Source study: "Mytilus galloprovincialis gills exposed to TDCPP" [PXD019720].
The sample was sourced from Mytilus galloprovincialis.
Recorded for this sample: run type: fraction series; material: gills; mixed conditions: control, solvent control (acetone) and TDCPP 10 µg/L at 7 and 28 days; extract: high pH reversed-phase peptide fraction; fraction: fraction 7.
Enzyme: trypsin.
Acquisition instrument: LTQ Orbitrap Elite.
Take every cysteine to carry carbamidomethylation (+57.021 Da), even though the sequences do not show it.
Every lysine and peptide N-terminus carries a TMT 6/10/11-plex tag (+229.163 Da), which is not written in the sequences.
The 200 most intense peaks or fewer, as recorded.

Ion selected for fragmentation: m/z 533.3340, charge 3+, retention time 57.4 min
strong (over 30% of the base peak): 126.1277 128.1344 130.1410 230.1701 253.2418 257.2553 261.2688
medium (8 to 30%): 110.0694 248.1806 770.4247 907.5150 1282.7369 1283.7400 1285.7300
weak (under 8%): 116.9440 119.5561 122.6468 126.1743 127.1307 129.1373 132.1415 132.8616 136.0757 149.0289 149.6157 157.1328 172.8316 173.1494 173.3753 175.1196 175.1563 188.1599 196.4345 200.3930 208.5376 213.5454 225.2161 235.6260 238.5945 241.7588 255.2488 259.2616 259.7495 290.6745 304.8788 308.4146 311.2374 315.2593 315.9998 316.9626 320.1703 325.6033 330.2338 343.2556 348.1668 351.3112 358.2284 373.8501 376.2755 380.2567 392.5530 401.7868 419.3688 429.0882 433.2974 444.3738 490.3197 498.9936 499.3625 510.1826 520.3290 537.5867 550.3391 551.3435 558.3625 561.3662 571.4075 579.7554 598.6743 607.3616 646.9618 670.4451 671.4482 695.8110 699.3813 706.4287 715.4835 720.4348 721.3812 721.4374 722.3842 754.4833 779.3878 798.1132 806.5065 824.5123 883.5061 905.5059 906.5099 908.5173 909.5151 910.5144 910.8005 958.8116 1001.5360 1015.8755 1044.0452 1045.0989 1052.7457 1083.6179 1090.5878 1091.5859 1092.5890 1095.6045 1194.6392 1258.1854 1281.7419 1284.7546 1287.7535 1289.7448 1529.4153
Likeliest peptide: QKIYSSGK, 90%
Elemental formula: C64[13C]12H127N14[15N]3O19; Monoisotopic mass: 1596.9808 Da; Error: -0.4 ppm; Protein: Uncharacterized protein (MGAL_10B068679, A0A8B6CG35); Location: 55-62; Taxon: Mytilus galloprovincialis; Order not shown by the fragments: none
What each peak is: y1+ +K at 376.2755, y2+ +G at 433.2974, y3+ +S at 520.3290, y4+ +S at 607.3616, y5+ +Y at 770.4247, y6+ +I at 883.5061, b1+ +Q at 358.2284, b2+ +K at 715.4835, a1+ at 330.2338, Y immonium at 136.0757, intact tag at 230.1701, tag reporter at 126.1277, tag reporter at 127.1307, tag reporter at 128.1344, tag reporter at 129.1373, tag reporter at 130.1410